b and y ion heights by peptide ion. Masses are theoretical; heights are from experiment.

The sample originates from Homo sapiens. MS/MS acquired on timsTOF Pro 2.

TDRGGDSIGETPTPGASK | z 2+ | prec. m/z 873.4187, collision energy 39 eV
459.256	867	y5
602.253	970	b6
657.357	999	y7
802.369	610	b8
944.468	610	y10
1144.584	977	y12
1259.611	881	y13

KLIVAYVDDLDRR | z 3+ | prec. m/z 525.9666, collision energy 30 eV
331.220	579	y2
337.683	207	y5++
355.270	229	b3
446.247	267	y3
526.262	873	y8++
559.331	173	y4
561.781	240	y9++
611.315	999	y10++
667.857	868	y11++
674.358	202	y5
688.439	204	b6
724.399	301	y12++
787.508	175	b7
789.385	136	y6
1051.517	182	y8
1122.554	177	y9

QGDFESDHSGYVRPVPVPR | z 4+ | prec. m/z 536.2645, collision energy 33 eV
272.172	91	y2
301.114	114	b3
371.240	100	y3
410.761	218	y7++
460.295	106	y8++
468.293	420	y4
541.827	151	y9++
567.361	126	y5
570.338	304	y10++
612.234	87	b11++
613.854	999	y11++
664.257	97	b6
664.414	338	y6
682.383	404	y12++
739.897	195	y13++
783.413	298	y14++
820.515	56	y7
847.934	108	y15++

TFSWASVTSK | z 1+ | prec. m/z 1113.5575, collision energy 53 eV
234.145	200	y2
335.193	695	y3
434.261	999	y4
521.293	911	y5
592.330	791	y6
680.304	919	b6
778.409	416	y7
779.372	855	b7
865.441	767	y8
880.420	783	b8

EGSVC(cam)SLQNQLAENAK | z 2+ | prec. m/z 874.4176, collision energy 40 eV
332.193	531	y3
373.172	577	b4
461.235	999	y4
532.273	527	y5
620.234	639	b6
645.357	380	y6
733.319	399	b7
773.415	662	y7
861.377	438	b8
887.458	472	y8
975.420	112	b9
1015.517	414	y9
1103.479	593	b10
1128.601	228	y10
1215.633	318	y11
1287.600	352	b12
1375.663	228	y12

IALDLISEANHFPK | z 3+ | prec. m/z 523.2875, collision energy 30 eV
413.239	575	b4
465.227	999	y8++
526.324	542	b5
635.825	183	y11++
642.336	988	y5
692.367	800	y12++
842.416	392	y7
929.448	677	y8
1042.532	435	y9
1270.643	403	y11

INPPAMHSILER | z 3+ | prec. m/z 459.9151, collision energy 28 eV
304.162	329	y2
377.714	559	y6++
417.246	322	y3
443.234	403	y7++
478.753	387	y8++
527.279	999	y9++
530.330	297	y4
575.805	635	y10++
617.362	253	y5
624.317	387	b6
754.421	550	y6
885.461	334	y7
956.498	375	y8
1053.551	258	y9

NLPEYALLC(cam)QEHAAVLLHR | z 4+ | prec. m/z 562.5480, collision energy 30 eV
228.134	505	b2
425.262	311	y3
458.777	111	y8++
523.299	256	y9++
538.346	158	y4
587.328	334	y10++
617.293	222	b5
637.414	180	y5
667.343	516	y11++
688.330	200	b6
708.452	360	y6
723.885	456	y12++
779.489	999	y7
780.427	351	y13++
801.414	140	b7
815.946	182	y14++
897.478	291	y15++
916.548	320	y8
961.999	280	y16++
1045.590	149	y9
1173.649	49	y10
1333.679	116	y11
1446.763	24	y12

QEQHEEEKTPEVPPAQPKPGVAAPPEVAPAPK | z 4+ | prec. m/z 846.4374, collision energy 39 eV
244.166	619	y2
386.167	999	b3
483.293	557	y5
650.867	91	y14++
652.269	252	b5
732.834	677	b12++
808.456	669	y8
905.509	334	y9
910.354	595	b7
929.434	462	b16++
960.041	471	y20++
976.546	471	y10
1042.008	681	b18++
1047.583	231	y11
1122.623	677	y23++
1203.673	413	y13
1300.726	871	y14
1301.716	433	y26++

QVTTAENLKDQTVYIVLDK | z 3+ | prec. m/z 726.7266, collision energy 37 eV
262.140	472	y2
375.224	390	y3
375.723	926	y6++
474.292	763	y4
501.267	347	b5
587.376	321	y5
614.812	643	b11++
661.372	647	y11++
717.914	879	y12++
744.352	56	b7
750.440	437	y6
774.935	999	y13++
839.457	678	y14++
849.508	472	y7
857.436	484	b8
874.975	802	y15++
925.499	575	y16++
950.556	300	y8
976.023	900	y17++
1025.557	463	y18++
1078.614	270	y9
1193.641	377	y10
1228.617	339	b11
1321.736	347	y11

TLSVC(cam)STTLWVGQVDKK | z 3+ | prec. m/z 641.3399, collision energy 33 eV
275.208	789	y2
390.235	225	y3
489.303	135	y4
674.383	999	y6
761.390	699	y13++
773.452	604	y7
810.924	609	y14++
854.440	739	y15++
959.531	819	y8
1072.615	584	y9
1173.663	684	y10
1361.742	589	y12